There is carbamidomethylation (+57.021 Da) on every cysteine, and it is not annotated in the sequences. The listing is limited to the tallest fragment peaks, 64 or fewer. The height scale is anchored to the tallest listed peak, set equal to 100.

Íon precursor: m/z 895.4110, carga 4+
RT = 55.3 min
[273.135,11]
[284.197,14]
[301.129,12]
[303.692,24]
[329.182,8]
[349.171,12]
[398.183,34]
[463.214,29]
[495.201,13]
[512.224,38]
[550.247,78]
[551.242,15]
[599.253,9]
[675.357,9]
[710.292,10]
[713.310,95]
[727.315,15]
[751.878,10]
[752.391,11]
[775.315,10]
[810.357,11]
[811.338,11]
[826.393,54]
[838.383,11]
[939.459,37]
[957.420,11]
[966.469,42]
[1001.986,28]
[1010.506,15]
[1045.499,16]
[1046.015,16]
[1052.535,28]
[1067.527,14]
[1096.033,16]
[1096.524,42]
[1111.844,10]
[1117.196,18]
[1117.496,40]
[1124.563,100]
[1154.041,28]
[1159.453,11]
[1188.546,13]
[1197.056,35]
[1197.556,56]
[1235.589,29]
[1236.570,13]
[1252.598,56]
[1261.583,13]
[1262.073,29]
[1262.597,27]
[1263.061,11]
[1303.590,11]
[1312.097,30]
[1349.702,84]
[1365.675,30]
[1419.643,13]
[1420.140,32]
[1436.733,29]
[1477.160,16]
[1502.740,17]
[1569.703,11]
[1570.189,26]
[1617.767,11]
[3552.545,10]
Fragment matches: int. NW-CO 273.135, int. NW 301.129, y3 349.171, y4 463.214, int. PNWN 512.224, y5 550.247, int. PNWNS 599.253, y6 713.310, int. PNWNSQ 727.315, y14^2 751.878, b7-H2O 810.357, b7-NH3 811.338, y7 826.393, y8 939.459, y18^2 966.469, y19^2 1001.986, y9 1010.506, y20^2 1045.499, y10 1067.527, y21^2 1096.033, y31^3 1117.196, y11 1124.563, y23-NH3^2 1188.546, y23^2 1197.056, y23^2+i 1197.556, y12-NH3 1235.589, y12 1252.598, y24^2 1261.583, y25-NH3^2 1303.590, y25^2 1312.097, y13 1365.675, y27^2 1419.643, y27^2+i 1420.140, y14 1502.740, y29^2 1569.703, y15 1617.767
Ranked matches: {"TQPNWNSQTESDTSAGEKDHLQGGALLYSNSDK": 0.99}
Modified residues: none
Elemental formula: C149H228N44O59
Mass error: -1.2 ppm
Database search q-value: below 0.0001
Protein's organism: Streptococcus mutans
Stretches of unproven order: T1-Q2, P3-N4, W5-N6, S7-Q8, S11-D12, G16-K18, S31-K33

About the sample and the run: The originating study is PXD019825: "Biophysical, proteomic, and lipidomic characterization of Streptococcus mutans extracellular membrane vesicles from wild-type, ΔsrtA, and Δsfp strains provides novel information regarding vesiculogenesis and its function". Organism(s): Streptococcus mutans serotype C. Proteins were cut into peptides with trypsin. The mass spectrometer used for acquisition was Q Exactive HF.